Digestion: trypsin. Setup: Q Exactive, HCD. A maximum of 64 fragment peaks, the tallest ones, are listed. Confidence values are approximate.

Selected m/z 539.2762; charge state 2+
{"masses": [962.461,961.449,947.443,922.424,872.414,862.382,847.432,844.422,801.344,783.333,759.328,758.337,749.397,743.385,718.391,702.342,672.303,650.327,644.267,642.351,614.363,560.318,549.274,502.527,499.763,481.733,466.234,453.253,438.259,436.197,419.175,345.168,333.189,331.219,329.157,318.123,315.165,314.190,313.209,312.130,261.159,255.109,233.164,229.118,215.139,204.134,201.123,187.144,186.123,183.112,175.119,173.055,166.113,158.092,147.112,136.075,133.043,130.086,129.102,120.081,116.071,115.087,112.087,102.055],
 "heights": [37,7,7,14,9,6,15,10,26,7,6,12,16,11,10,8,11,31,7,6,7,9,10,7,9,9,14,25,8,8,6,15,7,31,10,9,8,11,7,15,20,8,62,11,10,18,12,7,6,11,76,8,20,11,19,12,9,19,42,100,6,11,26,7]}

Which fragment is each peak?
* 175.119 = y1
* 436.197 = y3
* 549.274 = y4
* 650.327 = y5
* 749.397 = y6
* 453.253 = y7^2+
* 173.055 = b2
* 329.157 = b3
* 642.351 = b6
* 158.092 = y1-NH3
* 318.123 = y2-NH3
* 312.130 = b3-NH3
* 614.363 = a6
* 112.087 = imm. R-NH3
* 133.043 = imm. C(cam)

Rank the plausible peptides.
* GDRVTITC[Carbamidomethyl]R | 99%

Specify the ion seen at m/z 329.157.
m/z 329.157 represents b3, namely the first 3 residues (GDR), charge 1+.